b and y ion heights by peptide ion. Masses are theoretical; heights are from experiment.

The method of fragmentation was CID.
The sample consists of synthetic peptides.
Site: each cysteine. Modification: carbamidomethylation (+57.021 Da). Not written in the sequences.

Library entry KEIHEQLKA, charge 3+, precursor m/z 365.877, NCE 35
218.150	40	y2
254.648	20	b4++
294.671	20	y5++
319.169	40	b5++
331.234	40	y3
419.743	80	y7++
439.740	40	b7++
459.293	20	y4
484.264	100	y8++
503.788	40	b8++
508.288	40	b4
588.335	40	y5

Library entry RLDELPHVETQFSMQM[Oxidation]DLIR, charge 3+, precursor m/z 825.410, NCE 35
288.203	11	y2
314.177	4	b5++
332.178	4	y5++
385.219	16	b3
396.208	5	y6++
401.287	15	y3
431.233	55	b7++
461.728	4	y7++
480.767	42	b8++
514.262	31	b4
516.314	13	y4
545.288	71	b9++
578.778	5	y9++
595.812	27	b10++
627.346	76	b5
642.807	9	y10++
659.841	56	b11++
663.349	18	y5
693.331	11	y11++
724.399	40	b6
733.375	100	b12++
757.853	5	y12++
776.891	24	b13++
791.408	44	y6
807.387	71	y13++
842.412	13	b14++
861.458	31	b7
875.916	5	y14++
906.441	24	b15++
922.448	29	y7
924.443	42	y15++
960.526	18	b8
979.959	13	b16++
980.985	16	y16++
1009.481	73	y8
1037.472	35	b17++
1045.506	13	y17++
1089.569	9	b9
1094.014	25	b18++
1103.019	4	y18++
1150.556	62	b19++
1156.549	62	y9
1159.561	9	y19++
1190.616	2	b10
1284.608	16	y10
1318.675	4	b11
1385.655	22	y11
1465.743	4	b12
1514.698	16	y12
1552.775	2	b13
1613.766	7	y13

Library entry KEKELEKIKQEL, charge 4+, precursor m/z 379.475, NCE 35
132.102	7	y1
258.145	1	b2
315.695	2	y5++
333.534	1	b8+++
386.240	1	b3
418.919	2	b10+++
419.919	2	y10+++
443.256	2	b7++
444.263	12	y7++
462.933	100	y11+++
499.798	2	b8++
500.806	5	y8++
517.298	2	y4
563.845	1	b9++
565.327	1	y9++
628.366	2	b5

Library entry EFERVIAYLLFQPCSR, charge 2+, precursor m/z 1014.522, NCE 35
519.234	16	y4
562.262	8	b4
647.293	8	y5
661.330	3	b5
774.414	5	b6
794.361	19	y6
803.935	8	b13++
811.945	49	y13++
845.452	8	b7
876.467	5	y14++
883.950	8	b14++
907.445	24	y7
927.466	3	b15++
950.001	100	y15++
1008.515	3	b8
1020.530	8	y8
1121.599	14	b9
1183.593	16	y9
1234.683	14	b10
1254.630	24	y10
1367.714	19	y11
1381.751	14	b11
1466.782	22	y12
1509.810	30	b12